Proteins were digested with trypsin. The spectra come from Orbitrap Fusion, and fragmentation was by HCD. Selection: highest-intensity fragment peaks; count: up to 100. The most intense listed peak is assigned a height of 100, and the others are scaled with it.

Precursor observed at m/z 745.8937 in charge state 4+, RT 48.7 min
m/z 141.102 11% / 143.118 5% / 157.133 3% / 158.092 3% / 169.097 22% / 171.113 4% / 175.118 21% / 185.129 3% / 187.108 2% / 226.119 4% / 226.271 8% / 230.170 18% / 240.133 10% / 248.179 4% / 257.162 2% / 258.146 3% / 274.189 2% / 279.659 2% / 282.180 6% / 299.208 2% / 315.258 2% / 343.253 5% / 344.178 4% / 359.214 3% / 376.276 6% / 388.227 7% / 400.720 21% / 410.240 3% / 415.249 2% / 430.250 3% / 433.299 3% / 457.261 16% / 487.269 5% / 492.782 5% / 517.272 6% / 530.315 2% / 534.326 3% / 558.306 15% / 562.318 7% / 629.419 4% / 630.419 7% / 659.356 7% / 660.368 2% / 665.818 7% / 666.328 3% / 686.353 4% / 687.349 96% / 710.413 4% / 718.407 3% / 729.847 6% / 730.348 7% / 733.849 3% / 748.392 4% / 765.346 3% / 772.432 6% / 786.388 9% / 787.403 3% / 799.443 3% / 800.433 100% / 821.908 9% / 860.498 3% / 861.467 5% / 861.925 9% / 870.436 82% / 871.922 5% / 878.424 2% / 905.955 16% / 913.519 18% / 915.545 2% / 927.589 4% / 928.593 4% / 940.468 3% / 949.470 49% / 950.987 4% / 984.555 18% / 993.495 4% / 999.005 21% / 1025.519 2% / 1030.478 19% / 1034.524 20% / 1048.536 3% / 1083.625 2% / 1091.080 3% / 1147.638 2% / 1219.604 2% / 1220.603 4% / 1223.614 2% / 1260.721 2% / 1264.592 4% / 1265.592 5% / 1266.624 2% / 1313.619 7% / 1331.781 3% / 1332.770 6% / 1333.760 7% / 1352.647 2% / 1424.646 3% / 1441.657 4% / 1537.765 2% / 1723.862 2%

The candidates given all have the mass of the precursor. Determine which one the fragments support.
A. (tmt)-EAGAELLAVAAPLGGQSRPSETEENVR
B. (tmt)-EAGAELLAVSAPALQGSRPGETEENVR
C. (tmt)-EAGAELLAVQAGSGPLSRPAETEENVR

B.

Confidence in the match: 0.99
Assigned peaks: 141.102 = internal AP-28; 143.118 = internal AV-28; 157.133 = internal LA-28; 158.092 = y1-17; 169.097 = internal AP; 171.113 = internal AV; 175.118 = y1; 185.129 = internal LA; 187.108 = internal VS; 230.170 = cleaved tag; 240.133 = internal APA; 257.162 = y2-17; 258.146 = internal AVS; 274.189 = y2; 282.180 = internal PAL; 359.214 = b1; 388.227 = y3; 410.240 = internal PALQ; 430.250 = b2; 487.269 = b3; 517.272 = y4; 530.315 = a4; 558.306 = b4; 659.356 = a5; 665.818 = y12^2; 687.349 = b5; 729.847 = y13^2; 730.348 = y13^2 iso1; 786.388 = y14^2; 800.433 = b6; 821.908 = y15^2; 861.925 = y16-17^2; 870.436 = y16^2; 905.955 = y17^2; 913.519 = b7; 940.468 = y18-18^2; 949.470 = y18^2; 984.555 = b8; 999.005 = y19^2; 1025.519 = y20-18^2; 1030.478 = y9; 1034.524 = y20^2; 1083.625 = b9; 1313.619 = y12-17; 1441.657 = y13-17